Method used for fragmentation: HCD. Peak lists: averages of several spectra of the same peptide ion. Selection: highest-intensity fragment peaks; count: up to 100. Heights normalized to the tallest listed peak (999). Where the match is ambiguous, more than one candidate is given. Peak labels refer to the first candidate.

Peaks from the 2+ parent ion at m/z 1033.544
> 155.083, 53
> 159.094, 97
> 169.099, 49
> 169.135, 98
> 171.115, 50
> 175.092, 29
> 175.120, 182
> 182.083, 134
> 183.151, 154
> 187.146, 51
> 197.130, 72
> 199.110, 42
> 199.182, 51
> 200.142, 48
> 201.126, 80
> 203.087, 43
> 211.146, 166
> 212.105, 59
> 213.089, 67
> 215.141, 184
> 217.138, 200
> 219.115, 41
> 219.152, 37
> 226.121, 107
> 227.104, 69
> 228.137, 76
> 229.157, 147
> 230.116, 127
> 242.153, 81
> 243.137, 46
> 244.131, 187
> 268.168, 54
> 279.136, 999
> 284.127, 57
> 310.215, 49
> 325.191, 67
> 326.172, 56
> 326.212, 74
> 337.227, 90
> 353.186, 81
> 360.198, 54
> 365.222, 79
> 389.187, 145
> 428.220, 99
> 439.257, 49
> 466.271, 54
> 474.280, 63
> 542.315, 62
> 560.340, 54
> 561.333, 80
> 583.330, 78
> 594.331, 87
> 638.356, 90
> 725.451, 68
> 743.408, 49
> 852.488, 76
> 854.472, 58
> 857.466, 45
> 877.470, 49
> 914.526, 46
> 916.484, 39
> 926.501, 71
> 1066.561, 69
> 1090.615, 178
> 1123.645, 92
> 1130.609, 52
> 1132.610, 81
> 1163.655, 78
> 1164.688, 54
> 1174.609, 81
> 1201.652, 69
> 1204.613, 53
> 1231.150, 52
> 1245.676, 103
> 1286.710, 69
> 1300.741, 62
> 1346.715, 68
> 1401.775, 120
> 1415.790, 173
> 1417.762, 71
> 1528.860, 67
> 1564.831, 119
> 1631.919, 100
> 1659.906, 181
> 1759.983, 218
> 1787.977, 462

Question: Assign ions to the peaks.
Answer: 182.08 y1, 279.14 y2, 1132.61 y9, 1245.68 y10, 1401.78 y12, 1564.83 y13, 389.19 b4, 1090.62 b10, 594.33 b11^2, 1300.74 b12, 1415.79 b13, 1528.86 b14, 1659.91 b15, 1787.98 b16, 916.48 b9-H2O, 217.14 a2, 1631.92 a15, 1759.98 a16, 326.17 int(PLD), 439.26 int(PLDL)

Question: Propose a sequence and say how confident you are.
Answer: MLSGLYGVLRPLDLMQPY
Estimated confidence: 0.99
Other contenders: none

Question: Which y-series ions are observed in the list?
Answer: y1, y2, y9, y10, y12 and y13.

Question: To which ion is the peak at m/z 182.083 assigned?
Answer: What appears at m/z 182.083 is y1, namely the last residue (Y), charge 1+.

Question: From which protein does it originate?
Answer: DNA-binding and peroxide stress resistance protein YaaA (yaaA, P0A8I3), residues 110 to 127.

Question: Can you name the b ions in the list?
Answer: b4, b10, b11, b12, b13, b14, b15 and b16.